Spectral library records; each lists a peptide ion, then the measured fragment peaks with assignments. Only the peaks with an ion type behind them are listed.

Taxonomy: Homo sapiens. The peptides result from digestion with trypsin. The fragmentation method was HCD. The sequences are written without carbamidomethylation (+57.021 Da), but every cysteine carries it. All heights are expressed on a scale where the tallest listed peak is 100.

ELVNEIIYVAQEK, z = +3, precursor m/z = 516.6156
136.076 ; intensité 44 (imm Y)
244.092 ; intensité 16 (internal-NE)
357.178 ; intensité 12 (internal-NEI)
369.195 ; intensité 7 (y(6)++)
404.212 ; intensité 6 (y(3))
456.246 ; intensité 6 (b(4))
475.251 ; intensité 59 (y(4))
567.276 ; intensité 28 (b(5)-H2O)
574.319 ; intensité 58 (y(5))
585.287 ; intensité 32 (b(5))
680.368 ; intensité 11 (b(6)-H2O)
698.375 ; intensité 26 (b(6))
737.382 ; intensité 100 (y(6))
811.457 ; intensité 7 (b(7))
850.472 ; intensité 43 (y(7))
Reliability: firm, 99%

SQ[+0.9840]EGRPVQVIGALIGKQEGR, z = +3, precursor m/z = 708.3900
175.119 ; intensité 8 (y(1))
189.087 ; intensité 7 (a(2))
217.082 ; intensité 9 (b(2))
232.140 ; intensité 16 (y(2))
242.150 ; intensité 12 (internal-IGA)
337.683 ; intensité 13 (y(6)++)
394.225 ; intensité 14 (y(7)++)
442.218 ; intensité 28 (b(8)++)
450.768 ; intensité 10 (y(8)++)
486.288 ; intensité 7 (y(9)++)
489.242 ; intensité 17 (y(4))
491.751 ; intensité 30 (b(9)++)
514.797 ; intensité 12 (y(10)++)
559.247 ; intensité 8 (b(5))
571.340 ; intensité 10 (y(11)++)
576.804 ; intensité 27 (b(11)++)
612.323 ; intensité 26 (b(12)++)
617.340 ; intensité 14 (y(5))
674.358 ; intensité 100 (y(6))
702.720 ; intensité 9 (p-NH3+++)
787.442 ; intensité 59 (y(7))
883.427 ; intensité 26 (b(8))
900.525 ; intensité 25 (y(8))
971.566 ; intensité 9 (y(9))
982.496 ; intensité 41 (b(9))
1028.586 ; intensité 58 (y(10))
1095.581 ; intensité 10 (b(10))
1141.672 ; intensité 15 (y(11))
1152.605 ; intensité 7 (b(11))
1223.638 ; intensité 22 (b(12))
1336.727 ; intensité 15 (b(13))
Reliability: firm, 99%